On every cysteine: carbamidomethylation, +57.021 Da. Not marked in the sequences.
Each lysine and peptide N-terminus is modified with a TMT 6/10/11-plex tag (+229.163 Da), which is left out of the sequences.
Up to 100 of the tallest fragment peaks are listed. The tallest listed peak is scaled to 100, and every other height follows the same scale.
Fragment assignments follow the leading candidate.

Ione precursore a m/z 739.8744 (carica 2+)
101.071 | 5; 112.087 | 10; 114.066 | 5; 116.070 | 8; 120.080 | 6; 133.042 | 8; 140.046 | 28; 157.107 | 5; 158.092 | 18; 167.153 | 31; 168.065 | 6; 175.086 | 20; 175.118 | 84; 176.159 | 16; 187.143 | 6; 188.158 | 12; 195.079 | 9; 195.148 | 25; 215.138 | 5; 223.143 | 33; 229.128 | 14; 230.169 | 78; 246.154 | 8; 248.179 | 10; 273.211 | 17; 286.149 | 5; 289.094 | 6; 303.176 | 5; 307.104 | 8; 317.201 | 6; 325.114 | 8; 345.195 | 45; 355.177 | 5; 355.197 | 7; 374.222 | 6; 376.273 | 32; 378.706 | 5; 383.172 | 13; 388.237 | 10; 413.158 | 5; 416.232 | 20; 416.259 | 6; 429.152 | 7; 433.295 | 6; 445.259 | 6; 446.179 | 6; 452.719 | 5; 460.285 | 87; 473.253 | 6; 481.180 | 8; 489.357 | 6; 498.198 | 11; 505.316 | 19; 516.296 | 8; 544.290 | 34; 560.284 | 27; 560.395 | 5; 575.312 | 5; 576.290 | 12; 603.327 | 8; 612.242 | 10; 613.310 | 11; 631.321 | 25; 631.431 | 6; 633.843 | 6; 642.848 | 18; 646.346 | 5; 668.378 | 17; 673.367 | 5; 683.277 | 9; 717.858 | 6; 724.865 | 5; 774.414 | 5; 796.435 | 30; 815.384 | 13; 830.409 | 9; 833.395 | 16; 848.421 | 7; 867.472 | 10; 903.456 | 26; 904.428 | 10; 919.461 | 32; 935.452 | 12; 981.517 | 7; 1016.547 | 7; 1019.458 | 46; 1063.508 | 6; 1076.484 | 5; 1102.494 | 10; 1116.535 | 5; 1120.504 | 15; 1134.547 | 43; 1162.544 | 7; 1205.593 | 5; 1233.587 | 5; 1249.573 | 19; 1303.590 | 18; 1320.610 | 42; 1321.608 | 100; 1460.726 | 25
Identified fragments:
  175.12 y1
  246.15 y2
  460.29 y4
  575.31 y5
  646.35 y6
  848.42 y7
  935.45 y8
  1063.51 y9
  1134.55 y10
  345.20 b1
  416.23 b2
  544.29 b3
  631.32 b4
  833.40 b5
  904.43 b6
  1019.46 b7
  1120.50 b8
  1233.59 b9
  157.11 y1-H2O
  158.09 y1-NH3
  229.13 y2-NH3
  830.41 y7-H2O
  1116.54 y10-H2O
  613.31 b4-H2O
  815.38 b5-H2O
  1102.49 b8-H2O
  317.20 a1
  388.24 a2
  516.30 a3
  603.33 a4
  1205.59 a9
  101.07 Imm-Q
  112.09 Imm-R-NH3
  230.17 intact tag
Call: DAQSW(+15.99)ADTLAR
Probability correct: 0.90
Mods: oxidation on W5; Elemental formula: C60[13C]4H100N17[15N]O22; Monoisotopic mass: 1477.7364 Da; Matched intensity: 44%; Cleavages seen: 10 of 10; Precursor neutral mass: 1477.734 Da; Order not fixed by the main ion series: none

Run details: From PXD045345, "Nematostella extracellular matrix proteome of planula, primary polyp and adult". The sample analysed here came from Nematostella vectensis. Sample details: material: decellularized mesoglea (extracellular matrix). Digestion: trypsin. Instrument = Q Exactive.